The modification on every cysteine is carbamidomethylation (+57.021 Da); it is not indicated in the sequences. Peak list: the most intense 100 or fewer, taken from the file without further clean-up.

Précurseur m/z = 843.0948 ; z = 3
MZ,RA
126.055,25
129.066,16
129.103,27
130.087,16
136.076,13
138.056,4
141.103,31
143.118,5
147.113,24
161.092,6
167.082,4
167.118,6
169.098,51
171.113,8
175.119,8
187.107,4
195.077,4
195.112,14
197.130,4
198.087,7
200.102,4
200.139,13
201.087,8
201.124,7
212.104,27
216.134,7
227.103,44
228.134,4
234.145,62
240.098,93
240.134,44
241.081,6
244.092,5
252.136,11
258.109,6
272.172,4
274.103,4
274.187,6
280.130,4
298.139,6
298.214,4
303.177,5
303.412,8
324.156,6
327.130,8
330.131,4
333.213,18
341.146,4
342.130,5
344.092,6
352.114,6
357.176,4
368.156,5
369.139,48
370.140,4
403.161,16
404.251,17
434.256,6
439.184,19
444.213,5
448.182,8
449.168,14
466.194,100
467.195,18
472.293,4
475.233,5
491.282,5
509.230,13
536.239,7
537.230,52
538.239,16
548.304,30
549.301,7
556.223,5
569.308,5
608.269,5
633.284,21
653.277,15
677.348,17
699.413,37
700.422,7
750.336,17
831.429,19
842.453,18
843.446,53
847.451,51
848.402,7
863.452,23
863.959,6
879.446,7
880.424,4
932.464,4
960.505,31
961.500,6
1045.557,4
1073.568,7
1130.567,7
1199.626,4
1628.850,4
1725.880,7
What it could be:
1. (pyro)-QQEPAAPPPPEDVDLLGLEGSAVSK 99%
PTMs: cyclisation to pyroglutamate on the N-terminus; Chemical formula: C111H175N27O40; Theoretical neutral mass: 2526.2490 Da; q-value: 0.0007; Residues whose order the peaks leave open: Q1-Q2, P10-L16, G17-L18
Ion assignments: 129.10 [y1-H2O], 130.09 [y1-NH3], 141.10 [PA-CO internal], 143.12 [LG-CO internal], 147.11 [y1], 167.12 [PP-CO internal], 169.10 [PA internal], 171.11 [LG internal], 187.11 [VS internal], 195.11 [PP internal], 212.10 [a2], 216.13 [y2-H2O], 227.10 [EP internal], 234.15 [y2], 240.10 [b2], 240.13 [PAA internal], 258.11 [QE internal], 274.10 [EGS internal], 280.13 [EPA-H2O internal], 298.14 [EPA internal], 324.16 [PPE internal], 330.13 [DVD internal], 333.21 [y3], 341.15 [a3], 342.13 [PED internal], 352.11 [b3-NH3], 357.18 [GLEG internal], 369.14 [b3], 370.14 [b3 isotope], 404.25 [y4], 439.18 [PPED internal], 448.18 [b4-H2O], 449.17 [b4-NH3], 466.19 [b4], 467.20 [b4 isotope], 491.28 [y5], 536.24 [PPPED internal], 537.23 [b5], 548.30 [y6], 556.22 [PEDVD internal], 608.27 [b6], 633.28 [PPPPED internal], 653.28 [PPEDVD internal], 677.35 [y7], 847.45 [y9], 863.45 [y17(2+)], 863.96 [y17(2+) isotope], 960.51 [y19(2+)], 1628.85 [y16], 1725.88 [y17]

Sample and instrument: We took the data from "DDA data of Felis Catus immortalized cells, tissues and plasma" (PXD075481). Species: Felis catus. Experimental condition: material: brain tissue; health: healthy. The digest was prepared with trypsin. Fragmentation by HCD; spectra measured on Q Exactive HF.